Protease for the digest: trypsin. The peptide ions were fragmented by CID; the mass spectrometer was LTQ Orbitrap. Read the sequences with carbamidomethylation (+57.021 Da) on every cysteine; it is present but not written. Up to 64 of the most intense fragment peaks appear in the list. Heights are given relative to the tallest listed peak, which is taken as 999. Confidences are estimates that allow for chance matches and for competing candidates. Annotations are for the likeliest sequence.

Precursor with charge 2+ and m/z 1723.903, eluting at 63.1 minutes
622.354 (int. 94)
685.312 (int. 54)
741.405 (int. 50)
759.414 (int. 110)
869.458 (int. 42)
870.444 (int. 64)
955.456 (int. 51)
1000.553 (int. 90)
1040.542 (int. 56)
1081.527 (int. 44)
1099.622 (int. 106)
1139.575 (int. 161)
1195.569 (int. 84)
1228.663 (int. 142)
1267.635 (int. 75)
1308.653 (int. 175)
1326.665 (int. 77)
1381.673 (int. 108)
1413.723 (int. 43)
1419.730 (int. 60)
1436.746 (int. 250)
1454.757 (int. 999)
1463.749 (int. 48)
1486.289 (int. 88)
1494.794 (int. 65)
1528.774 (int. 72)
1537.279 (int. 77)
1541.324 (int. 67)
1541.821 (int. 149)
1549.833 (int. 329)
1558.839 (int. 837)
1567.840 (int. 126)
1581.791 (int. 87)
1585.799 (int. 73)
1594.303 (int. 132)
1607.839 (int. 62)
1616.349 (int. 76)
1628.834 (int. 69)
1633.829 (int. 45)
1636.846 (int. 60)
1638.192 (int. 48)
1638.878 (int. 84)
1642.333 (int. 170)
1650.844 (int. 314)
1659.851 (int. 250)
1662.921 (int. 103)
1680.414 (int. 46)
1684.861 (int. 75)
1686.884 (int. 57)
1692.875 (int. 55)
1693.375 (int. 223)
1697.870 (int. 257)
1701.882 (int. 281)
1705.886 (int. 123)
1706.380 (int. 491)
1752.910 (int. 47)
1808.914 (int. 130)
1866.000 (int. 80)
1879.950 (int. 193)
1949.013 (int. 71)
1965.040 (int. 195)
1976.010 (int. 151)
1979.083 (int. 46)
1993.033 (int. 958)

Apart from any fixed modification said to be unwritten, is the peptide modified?
No modification to report.

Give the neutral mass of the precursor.
3445.791 Da, calculated as (m/z − 1.00728) × 2.

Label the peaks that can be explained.
- y5, 622.354
- y6-H2O, 741.405
- y6, 759.414
- y7-H2O, 869.458
- y7-NH3, 870.444
- b9, 955.456
- y8, 1000.553
- y9, 1099.622
- b11, 1139.575
- y10, 1228.663
- b13, 1267.635
- b14, 1381.673
- y12-H2O, 1436.746
- y12, 1454.757
- b28++, 1463.749
- b29-NH3++, 1528.774
- b29++, 1537.279
- y13-H2O, 1549.833
- y29++, 1558.839
- y13, 1567.840
- b16, 1581.791
- b30-NH3++, 1585.799
- b30++, 1594.303
- y30-NH3++, 1607.839
- y30++, 1616.349
- y14, 1638.878
- b31-NH3++, 1642.333
- b31++, 1650.844
- y15, 1752.910
- b18, 1808.914
- y16, 1866.000
- b19, 1879.950
- a20, 1965.040
- b20-NH3, 1976.010
- y17, 1979.083
- b20, 1993.033

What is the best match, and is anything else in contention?
1) TNDRPSIGNLAGANSLLNALPEEVIQHTFNLK (0.99)

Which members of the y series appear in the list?
y5, y6, y8, y9, y10, y12, y13, y14, y15, y16, y17, y29 and y30.

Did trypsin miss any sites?
None present.

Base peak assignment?
The ion y12 accounts for m/z 1454.757: the last 12 residues (PEEVIQHTFNLK), charge 1+.

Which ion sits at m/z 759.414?
Ion: y6. m/z: 759.414. Corresponds to the last 6 residues (HTFNLK), charge 1+.